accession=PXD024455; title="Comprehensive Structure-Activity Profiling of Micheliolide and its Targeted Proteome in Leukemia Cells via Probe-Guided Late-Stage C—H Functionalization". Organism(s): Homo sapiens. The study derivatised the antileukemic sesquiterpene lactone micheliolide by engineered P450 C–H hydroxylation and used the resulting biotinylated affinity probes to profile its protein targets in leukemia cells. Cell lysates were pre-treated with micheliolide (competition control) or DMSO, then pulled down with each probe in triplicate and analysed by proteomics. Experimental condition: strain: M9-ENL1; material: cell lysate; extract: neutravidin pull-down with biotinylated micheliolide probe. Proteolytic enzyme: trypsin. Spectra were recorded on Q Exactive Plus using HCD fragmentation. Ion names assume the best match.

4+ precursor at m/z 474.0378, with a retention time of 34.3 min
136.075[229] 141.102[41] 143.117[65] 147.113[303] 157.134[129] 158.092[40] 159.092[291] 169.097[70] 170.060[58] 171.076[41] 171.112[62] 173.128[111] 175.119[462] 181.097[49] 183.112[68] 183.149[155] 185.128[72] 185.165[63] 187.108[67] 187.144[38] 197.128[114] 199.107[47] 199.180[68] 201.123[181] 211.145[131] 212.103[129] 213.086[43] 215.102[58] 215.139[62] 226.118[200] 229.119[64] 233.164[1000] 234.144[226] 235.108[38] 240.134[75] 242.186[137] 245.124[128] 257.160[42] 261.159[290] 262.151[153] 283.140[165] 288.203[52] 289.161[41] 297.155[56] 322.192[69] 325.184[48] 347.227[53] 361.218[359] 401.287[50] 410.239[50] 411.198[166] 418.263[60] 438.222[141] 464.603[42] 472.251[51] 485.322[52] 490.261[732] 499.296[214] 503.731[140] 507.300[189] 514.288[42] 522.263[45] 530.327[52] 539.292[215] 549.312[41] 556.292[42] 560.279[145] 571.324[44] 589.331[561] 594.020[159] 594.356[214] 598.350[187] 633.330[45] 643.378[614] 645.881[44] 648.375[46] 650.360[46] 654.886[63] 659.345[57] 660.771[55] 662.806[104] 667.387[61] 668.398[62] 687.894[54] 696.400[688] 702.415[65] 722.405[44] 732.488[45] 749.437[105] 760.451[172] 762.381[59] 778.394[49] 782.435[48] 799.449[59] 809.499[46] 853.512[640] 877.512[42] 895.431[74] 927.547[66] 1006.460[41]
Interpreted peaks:
| m/z | ion |
|---|---|
| 147.113 | y1 +K |
| 234.144 | y2 +S |
| 347.227 | y3 +L |
| 418.263 | y4 +A |
| 643.378 | y6 +PQ |
| 322.192 | y6++ |
| 853.512 | y8 +PL |
| 696.400 | y13++ |
| 464.603 | y13+++ |
| 760.451 | y14++ +K |
| 507.300 | y14+++ |
| 594.020 | y16+++ +FI |
| 261.159 | b2 +IF |
| 201.123 | y4-NH3++ |
| 687.894 | y13-NH3++ |
| 233.164 | a2 |
| 283.140 | internal PNA |
| 297.155 | internal PQA |
| 410.239 | internal LPQA |
| 411.198 | internal PNAQ |
| 539.292 | internal PNAQK |
| 594.356 | y16+++ isotope |
Rank 1: IFIKPNAQKPLPQALSK, confident
Modified residues: none
Monoisotopic mass: 1892.1248 Da
Precursor mass error: -1.4 ppm
Intensity explained: 41%
Backbone bonds with an ion: 10 of 16
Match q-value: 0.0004
Protein: Exosome complex component 10 (EXOSC10, Q01780)
Neutral mass: 1892.122 Da